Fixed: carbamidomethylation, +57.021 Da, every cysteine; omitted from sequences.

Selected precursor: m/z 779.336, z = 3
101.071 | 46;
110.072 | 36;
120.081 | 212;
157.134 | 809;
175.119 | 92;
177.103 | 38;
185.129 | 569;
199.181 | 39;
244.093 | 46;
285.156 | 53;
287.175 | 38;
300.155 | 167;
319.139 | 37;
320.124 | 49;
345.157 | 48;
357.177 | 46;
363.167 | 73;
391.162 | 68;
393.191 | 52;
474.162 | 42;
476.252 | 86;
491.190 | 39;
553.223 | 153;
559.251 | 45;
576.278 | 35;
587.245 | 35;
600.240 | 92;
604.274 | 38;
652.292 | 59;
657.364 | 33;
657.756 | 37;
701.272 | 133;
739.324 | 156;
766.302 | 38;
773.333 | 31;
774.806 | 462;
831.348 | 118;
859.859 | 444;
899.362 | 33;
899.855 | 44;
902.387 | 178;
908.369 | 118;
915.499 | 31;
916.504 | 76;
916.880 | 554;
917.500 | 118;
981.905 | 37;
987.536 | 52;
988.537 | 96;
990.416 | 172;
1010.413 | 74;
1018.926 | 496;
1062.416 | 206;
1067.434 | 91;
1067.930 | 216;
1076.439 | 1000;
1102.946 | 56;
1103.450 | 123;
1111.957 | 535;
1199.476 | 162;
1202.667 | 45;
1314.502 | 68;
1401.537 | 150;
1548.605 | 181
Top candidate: IADGFNGIFSDHCYSVCSMR, 0.99
Modified residues: only the fixed ones
Chemical formula: C99H146N28O32S3
Matched intensity: 88%
Protein's organism: Homo sapiens
Neutral mass: 2334.986 Da
Order taken from the database: S18-M19
Interpreted peaks: [(110.07, "immonium H"), (120.08, "immonium F"), (157.13, "a2"), (175.12, "y1"), (185.13, "b2"), (244.09, "internal ADG"), (285.16, "internal NGI"), (300.16, "b3"), (319.14, "internal GFN"), (320.12, "internal DGF"), (357.18, "b4"), (391.16, "internal ADGF"), (393.19, "y3"), (553.22, "y4"), (600.24, "y9++"), (652.29, "y5"), (657.76, "y10++"), (701.27, "y11++"), (739.32, "y6"), (773.33, "prec-H2O+++"), (774.81, "y12++"), (831.35, "y13++"), (859.86, "y14++"), (902.39, "y7"), (908.37, "y15-NH3++"), (916.88, "y15++"), (981.91, "y16-NH3++"), (990.42, "y16++"), (1010.41, "y17-NH3++"), (1018.93, "y17++"), (1062.42, "y8"), (1067.43, "y18-H2O++"), (1067.93, "y18-NH3++"), (1076.44, "y18++"), (1102.95, "y19-H2O++"), (1103.45, "y19-NH3++"), (1111.96, "y19++"), (1199.48, "y9"), (1314.50, "y10"), (1401.54, "y11"), (1548.61, "y12")]

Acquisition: The sample was prepared from Homo sapiens. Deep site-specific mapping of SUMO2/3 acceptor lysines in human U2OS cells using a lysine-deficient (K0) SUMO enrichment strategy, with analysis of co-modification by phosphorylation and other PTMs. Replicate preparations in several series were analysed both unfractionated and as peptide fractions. Conditions of this sample: strain: U2OS; material: cells; method: Q Exactive HF; fraction: F5. Protease used: trypsin. Dissociation method: HCD.